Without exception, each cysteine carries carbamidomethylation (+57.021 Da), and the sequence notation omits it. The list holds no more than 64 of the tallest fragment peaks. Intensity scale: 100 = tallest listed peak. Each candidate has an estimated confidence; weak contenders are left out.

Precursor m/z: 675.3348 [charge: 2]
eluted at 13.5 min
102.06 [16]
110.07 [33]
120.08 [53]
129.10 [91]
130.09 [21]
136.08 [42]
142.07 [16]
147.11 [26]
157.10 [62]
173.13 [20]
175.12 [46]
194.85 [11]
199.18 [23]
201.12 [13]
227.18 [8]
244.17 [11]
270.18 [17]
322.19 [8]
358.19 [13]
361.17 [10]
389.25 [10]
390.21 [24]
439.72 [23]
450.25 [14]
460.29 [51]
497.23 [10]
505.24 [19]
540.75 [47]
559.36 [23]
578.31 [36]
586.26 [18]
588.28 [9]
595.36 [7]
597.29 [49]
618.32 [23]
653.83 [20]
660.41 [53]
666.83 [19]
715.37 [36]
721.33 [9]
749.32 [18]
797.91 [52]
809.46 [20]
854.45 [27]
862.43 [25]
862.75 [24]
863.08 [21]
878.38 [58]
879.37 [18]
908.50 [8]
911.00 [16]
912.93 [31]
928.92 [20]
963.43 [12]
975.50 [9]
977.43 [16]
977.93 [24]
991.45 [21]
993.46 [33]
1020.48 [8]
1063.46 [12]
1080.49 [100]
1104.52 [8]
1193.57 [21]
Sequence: (carb)-IISDYHQQFR (confidence 99%)
Chemical formula: C60H88N18O18
Monoisotopic mass: 1348.6524 Da
Cleavages seen: 9 of 9
Species: Homo sapiens
Neutral mass: 1348.655 Da
Fragment ions:
102.06 [16] ?
110.07 [33] immonium H
120.08 [53] immonium F
129.10 [91] a1
130.09 [21] ?
136.08 [42] immonium Y
142.07 [16] ?
147.11 [26] ?
157.10 [62] b1
173.13 [20] int IS-CO
175.12 [46] y1
194.85 [11] ?
199.18 [23] ?
201.12 [13] int IS
227.18 [8] ?
244.17 [11] ?
270.18 [17] b2
322.19 [8] y2
358.19 [13] y5(2+)
361.17 [10] ?
389.25 [10] ?
390.21 [24] ?
439.72 [23] y6(2+)
450.25 [14] y3
460.29 [51] ?
497.23 [10] y7(2+)
505.24 [19] ?
540.75 [47] y8(2+)
559.36 [23] ?
578.31 [36] y4
586.26 [18] ?
588.28 [9] b9(2+)
595.36 [7] ?
597.29 [49] y9(2+)
618.32 [23] ?
653.83 [20] ?
660.41 [53] ?
666.83 [19] parent-NH3(2+)
715.37 [36] y5
721.33 [9] ?
749.32 [18] ?
797.91 [52] ?
809.46 [20] ?
854.45 [27] ?
862.43 [25] ?
862.75 [24] ?
863.08 [21] ?
878.38 [58] ?
879.37 [18] ?
908.50 [8] ?
911.00 [16] ?
912.93 [31] ?
928.92 [20] ?
963.43 [12] ?
975.50 [9] ?
977.43 [16] ?
977.93 [24] ?
991.45 [21] ?
993.46 [33] y7
1020.48 [8] ?
1063.46 [12] y8-NH3
1080.49 [100] y8
1104.52 [8] ?
1193.57 [21] y9

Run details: The sample is from Homo sapiens. Enzyme: trypsin. Fragmentation type: HCD.